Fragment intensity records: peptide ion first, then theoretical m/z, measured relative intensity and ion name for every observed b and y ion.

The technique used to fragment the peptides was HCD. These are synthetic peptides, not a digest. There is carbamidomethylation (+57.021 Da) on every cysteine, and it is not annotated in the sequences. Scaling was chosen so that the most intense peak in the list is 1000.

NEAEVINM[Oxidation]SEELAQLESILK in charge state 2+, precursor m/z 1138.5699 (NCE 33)
147.11 = 116 y1;
244.09 = 832 b2;
260.20 = 156 y2;
315.13 = 641 b3;
373.28 = 51 y3;
444.17 = 1000 b4;
460.31 = 226 y4;
543.24 = 344 b5;
589.36 = 225 y5;
656.33 = 40 b6;
702.44 = 217 y6;
830.50 = 182 y7;
901.54 = 210 y8;
917.40 = 36 b8;
1014.62 = 107 y9;
1143.66 = 116 y10;
1272.70 = 64 y11;
1359.74 = 207 y12;
1506.77 = 79 y13;
1620.81 = 228 y14;
1733.90 = 63 y15;
1832.97 = 50 y16

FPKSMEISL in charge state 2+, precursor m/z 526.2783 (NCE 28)
132.10 = 350 y1;
219.13 = 1000 y2;
245.13 = 40 b2;
332.22 = 30 y3;
360.67 = 60 b6^2+;
373.22 = 30 b3;
417.21 = 90 b7^2+;
452.74 = 60 y8^2+;
460.26 = 20 b4;
460.73 = 140 b8^2+;
591.30 = 30 b5;
592.30 = 10 y5;
720.34 = 560 b6;
833.42 = 910 b7;
904.48 = 90 y8;
920.45 = 300 b8

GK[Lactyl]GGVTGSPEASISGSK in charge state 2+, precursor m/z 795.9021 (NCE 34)
147.11 = 71 y1;
234.14 = 40 y2;
258.14 = 512 b2;
291.17 = 88 y3;
315.17 = 416 b3;
372.19 = 219 b4;
378.20 = 396 y4;
438.23 = 44 y9^2+;
471.26 = 135 b5;
491.28 = 145 y5;
572.30 = 77 b6;
578.31 = 320 y6;
649.35 = 236 y7;
778.39 = 107 y8;
875.45 = 1000 y9;
962.48 = 273 y10;
1019.50 = 617 y11;
1120.55 = 978 y12;
1219.62 = 122 y13;
1276.64 = 100 y14;
1333.66 = 475 y15

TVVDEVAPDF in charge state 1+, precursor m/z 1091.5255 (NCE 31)
201.12 = 531 b2;
281.11 = 153 y2;
300.19 = 194 b3;
378.17 = 1000 y3;
415.22 = 316 b4;
449.20 = 612 y4;
544.26 = 816 b5;
643.33 = 255 b6

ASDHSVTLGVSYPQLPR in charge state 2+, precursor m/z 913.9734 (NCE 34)
159.08 = 41 b2;
175.12 = 349 y1;
272.17 = 324 y2;
385.26 = 46 y3;
411.16 = 274 b4;
498.19 = 427 b5;
597.26 = 201 b6;
610.37 = 340 y5;
698.31 = 89 b7;
773.43 = 145 y6;
777.43 = 68 y14^2+;
811.39 = 91 b8;
860.46 = 332 y7;
868.42 = 63 b9;
959.53 = 180 y8;
967.48 = 52 b10;
1016.55 = 831 y9;
1129.64 = 482 y10;
1230.68 = 1000 y11;
1329.75 = 477 y12;
1416.78 = 551 y13

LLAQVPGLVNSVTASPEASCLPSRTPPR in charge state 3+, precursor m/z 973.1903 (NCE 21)
227.18 = 35 b2;
298.21 = 12 b3;
426.27 = 82 b4;
525.34 = 294 b5;
792.50 = 12 b8;
1014.00 = 35 y19^2+;
1063.54 = 35 y20^2+;
1148.59 = 24 y22^2+;
1197.12 = 1000 y23^2+;
1246.65 = 71 y24^2+;
1310.68 = 24 y25^2+;
1346.20 = 24 y26^2+

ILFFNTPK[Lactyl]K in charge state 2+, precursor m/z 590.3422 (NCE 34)
147.11 = 73 y1;
227.18 = 456 b2;
347.23 = 87 y2;
374.24 = 49 b3;
444.28 = 1000 y3;
477.26 = 18 y7^2+;
545.33 = 158 y4;
659.37 = 269 y5;
806.44 = 417 y6;
953.51 = 834 y7;
1066.59 = 174 y8

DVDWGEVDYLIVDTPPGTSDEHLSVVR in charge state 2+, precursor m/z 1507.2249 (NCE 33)
175.12 = 159 y1;
215.10 = 115 b2;
330.13 = 218 b3;
460.29 = 273 y4;
516.21 = 101 b4;
573.23 = 99 b5;
573.37 = 100 y5;
697.36 = 88 y13^2+;
702.27 = 493 b6;
710.43 = 143 y6;
801.34 = 193 b7;
839.47 = 332 y7;
916.37 = 120 b8;
1079.43 = 154 b9;
1192.52 = 153 b10;
1199.60 = 156 y11;
1296.65 = 172 y12;
1393.71 = 1000 y13;
1494.75 = 436 y14;
1609.78 = 160 y15;
1708.85 = 272 y16;
1821.93 = 117 y17

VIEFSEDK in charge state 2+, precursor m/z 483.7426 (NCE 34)
147.11 = 1000 y1;
213.16 = 120 b2;
262.14 = 173 y2;
391.18 = 57 y3;
478.21 = 169 y4;
625.28 = 136 y5;
754.33 = 375 y6;
867.41 = 118 y7

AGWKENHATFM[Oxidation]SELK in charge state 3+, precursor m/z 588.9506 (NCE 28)
129.07 = 63 b2;
147.11 = 326 y1;
260.20 = 516 y2;
315.15 = 84 b3;
385.69 = 11 y6^2+;
412.20 = 1000 b7^2+;
443.24 = 21 b4;
447.71 = 579 b8^2+;
476.27 = 84 y4;
498.24 = 200 b9^2+;
540.26 = 116 y9^2+;
571.77 = 63 b10^2+;
572.28 = 116 b5;
597.28 = 126 y10^2+;
623.31 = 105 y5;
645.29 = 95 b11^2+;
661.81 = 168 y11^2+;
686.33 = 189 b6;
688.81 = 84 b12^2+;
725.85 = 484 y12^2+;
753.33 = 337 b13^2+;
770.38 = 274 y6;
809.87 = 95 b14^2+;
818.89 = 137 y13^2+;
823.38 = 158 b7;
847.40 = 116 y14^2+;
871.42 = 726 y7;
894.42 = 21 b8;
942.46 = 358 y8

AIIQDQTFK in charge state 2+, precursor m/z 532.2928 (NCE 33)
147.11 = 90 y1;
185.13 = 440 b2;
294.18 = 110 y2;
298.21 = 40 b3;
383.69 = 20 y6^2+;
395.23 = 160 y3;
440.23 = 80 y7^2+;
523.29 = 140 y4;
638.31 = 520 y5;
766.37 = 750 y6;
879.46 = 1000 y7;
992.54 = 20 y8

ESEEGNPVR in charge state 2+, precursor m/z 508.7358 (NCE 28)
175.12 = 140 y1;
217.08 = 110 b2;
274.19 = 60 y2;
336.18 = 10 y6^2+;
346.12 = 40 b3;
371.24 = 1000 y3;
400.70 = 30 y7^2+;
444.21 = 30 y8^2+;
475.17 = 20 b4;
485.28 = 160 y4;
542.30 = 750 y5;
646.23 = 10 b6;
671.35 = 420 y6;
800.39 = 200 y7;
887.42 = 40 y8

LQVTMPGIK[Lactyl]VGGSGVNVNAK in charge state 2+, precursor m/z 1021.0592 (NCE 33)
147.11 = 76 y1;
242.15 = 907 b2;
332.19 = 200 y3;
341.22 = 218 b3;
442.27 = 162 b4;
545.30 = 170 y5;
573.31 = 65 b5;
701.39 = 66 y7;
734.91 = 131 y15^2+;
788.43 = 84 y8;
800.43 = 53 y16^2+;
845.45 = 137 y9;
902.47 = 519 y10;
1001.54 = 355 y11;
1201.65 = 243 y12;
1314.74 = 71 y13;
1371.76 = 123 y14;
1468.81 = 1000 y15;
1700.90 = 55 y17

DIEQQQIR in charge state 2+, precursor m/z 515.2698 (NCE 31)
175.12 = 213 y1;
229.12 = 200 b2;
288.20 = 120 y2;
358.16 = 67 b3;
416.26 = 187 y3;
544.32 = 347 y4;
672.38 = 467 y5;
801.42 = 1000 y6